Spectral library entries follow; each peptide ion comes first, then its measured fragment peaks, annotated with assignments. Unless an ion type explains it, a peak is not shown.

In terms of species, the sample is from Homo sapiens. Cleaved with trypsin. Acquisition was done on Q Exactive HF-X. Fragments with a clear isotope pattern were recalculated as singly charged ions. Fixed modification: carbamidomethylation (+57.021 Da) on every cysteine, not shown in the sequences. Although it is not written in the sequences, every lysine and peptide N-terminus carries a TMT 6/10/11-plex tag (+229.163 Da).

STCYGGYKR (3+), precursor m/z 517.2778
BEGIN PEAKS
112.087(7.0) imm. R-NH3
133.043(12.9) imm. C(cam)
136.076(76.4) imm. Y
158.092(7.7) y1-NH3
175.119(48.0) y1
230.170(100.0) tag ion
289.207(5.0) a1
317.202(11.0) b1
390.254(4.4) a2
418.250(17.1) b2
515.350(15.5) y2-NH3
550.285(12.5) a3
560.270(4.0) b3-H2O
578.280(42.8) b3
678.413(6.1) y3-NH3
688.352(4.4) b8²⁺
735.435(9.9) y4-NH3
741.341(4.8) b4
792.456(8.9) y5-NH3
809.481(7.0) y5
855.388(6.6) b6
1018.450(5.7) b7
1132.576(10.3) y7
END PEAKS
Certainty: 0.99

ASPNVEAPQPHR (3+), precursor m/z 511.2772
BEGIN PEAKS
101.071(4.6) imm. Q
102.055(13.2) imm. E
110.071(8.4) imm. H
112.087(2.4) imm. R-NH3
141.102(1.5) internal AP-CO
158.092(5.3) y1-NH3
169.097(1.2) internal AP
175.119(34.2) y1
185.092(1.0) internal SP
198.124(4.0) internal PQ-CO
201.123(1.4) internal VE-CO
205.119(1.4) y3²⁺
207.124(3.5) internal PH-CO
212.103(6.7) internal PN
226.118(12.8) internal PQ
229.118(4.0) internal VE
230.170(15.7) tag ion
235.119(10.5) internal PH
295.151(4.3) y2-NH3
300.156(1.4) internal VEA
301.207(11.7) b1
312.178(3.0) y2
360.244(4.9) a2
370.228(4.1) b2-H2O
388.239(53.7) b2
391.219(1.0) y3-H2O
392.204(20.0) y3-NH3
409.230(41.4) y3
460.229(2.2) internal PQPH
520.262(5.7) y4-NH3
537.289(5.6) y4
571.340(11.0) a4
599.336(100.0) b4
617.312(1.4) y5-NH3
634.342(62.5) y5
670.409(11.9) a5
698.404(24.2) b5
705.379(22.8) y6
799.448(1.5) a6
810.422(2.8) b6-NH3
816.411(3.7) y7-H2O
827.446(13.9) b6
834.422(7.0) y7
898.483(3.9) b7
END PEAKS
Certainty: 0.99

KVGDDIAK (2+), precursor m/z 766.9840
BEGIN PEAKS
230.170(9.9) tag ion
376.276(3.5) y1
447.312(2.5) y2
559.431(1.2) a1
560.397(5.9) y3
587.427(4.9) b1
675.424(4.0) y4
686.497(1.2) b2
847.472(3.2) y6
858.545(4.6) b4
946.541(4.0) y7
973.572(9.3) b5
1086.656(1.6) b6
1157.695(1.3) b7
1532.963(100.0) precursor
END PEAKS
Certainty: 0.99

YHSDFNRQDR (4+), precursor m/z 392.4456
BEGIN PEAKS
110.071(100.0) imm. H
112.087(9.5) imm. R-NH3
120.081(15.5) imm. F
136.076(22.2) imm. Y
158.092(7.9) y1-NH3
175.119(53.4) y1
230.170(50.9) tag ion
290.146(2.9) y2
365.239(11.9) a1
502.298(40.6) a2
530.292(6.7) b2
671.322(6.2) y5-NH3
714.341(6.1) b4-H2O
732.351(5.8) b4
818.390(3.2) y6-NH3
835.417(19.1) y6
950.444(3.9) y7
1019.463(1.9) y8-H2O
1037.476(15.7) y8
END PEAKS
Certainty: 0.99

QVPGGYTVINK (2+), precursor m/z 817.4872
BEGIN PEAKS
101.071(3.2) imm. Q
136.076(11.7) imm. Y
155.081(1.8) internal PG
212.103(4.0) internal PGG
230.170(100.0) tag ion
330.233(17.9) a1
358.228(93.5) b1
375.167(4.3) internal PGGY
376.275(29.6) y1
429.302(19.7) a2
457.297(50.1) b2
473.291(6.1) y2-NH3
476.213(1.8) internal PGGYT
490.318(30.2) y2
575.282(4.9) internal PGGYTV
589.343(2.0) y9²⁺
603.402(19.0) y3
702.470(5.4) y4
803.517(5.6) y5
808.974(4.9) precursor-NH3²⁺
932.506(3.9) b7
1023.598(2.8) y7
1031.576(5.2) b8
1080.622(4.9) y8
1159.661(1.8) y9-H2O
1160.642(5.1) y9-NH3
1177.677(45.9) y9
1276.749(5.2) y10
END PEAKS
Certainty: 0.99